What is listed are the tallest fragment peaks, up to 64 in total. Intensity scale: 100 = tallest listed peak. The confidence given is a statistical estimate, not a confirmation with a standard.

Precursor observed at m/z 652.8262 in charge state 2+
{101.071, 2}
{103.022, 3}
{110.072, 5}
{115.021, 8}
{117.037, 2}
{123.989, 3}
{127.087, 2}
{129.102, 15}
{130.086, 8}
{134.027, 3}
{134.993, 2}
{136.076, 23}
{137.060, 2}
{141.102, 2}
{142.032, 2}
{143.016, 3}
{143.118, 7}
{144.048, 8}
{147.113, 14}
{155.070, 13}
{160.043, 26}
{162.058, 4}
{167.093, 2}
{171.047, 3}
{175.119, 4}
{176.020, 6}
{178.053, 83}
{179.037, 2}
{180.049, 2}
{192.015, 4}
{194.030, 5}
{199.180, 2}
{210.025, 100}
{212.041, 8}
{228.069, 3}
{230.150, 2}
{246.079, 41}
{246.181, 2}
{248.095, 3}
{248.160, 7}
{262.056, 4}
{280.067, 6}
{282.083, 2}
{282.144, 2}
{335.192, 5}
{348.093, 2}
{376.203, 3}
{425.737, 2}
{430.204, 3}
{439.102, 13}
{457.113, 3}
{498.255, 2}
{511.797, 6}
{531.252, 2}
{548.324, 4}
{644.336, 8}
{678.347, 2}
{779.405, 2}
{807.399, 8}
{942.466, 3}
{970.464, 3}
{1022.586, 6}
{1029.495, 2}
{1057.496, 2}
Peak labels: y1-H2O = 129.102; y1-NH3 = 130.086; imm(Y) = 136.076; y1 = 147.113; y2-H2O = 230.150; y2 = 248.160; y3 = 335.192; b3 = 430.204; y4 = 498.255; b4 = 531.252; b5 = 644.336; a6 = 779.405; b6 = 807.399; a7 = 942.466; b7 = 970.464; a8 = 1029.495; b8 = 1057.496
Plausible peptides: {"[Carbamidomethyl]-RTDTIYYSTK": 0.40, "RTD[Carbamidomethyl]TIYYSTK": 0.25}

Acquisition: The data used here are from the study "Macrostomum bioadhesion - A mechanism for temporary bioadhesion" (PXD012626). Taxonomy: Macrostomum lignano. Conditions of this sample: strain: DV1; material: adhesive footprints. Digested with trypsin. Tandem mass spectra were obtained on Q Exactive by means of HCD fragmentation.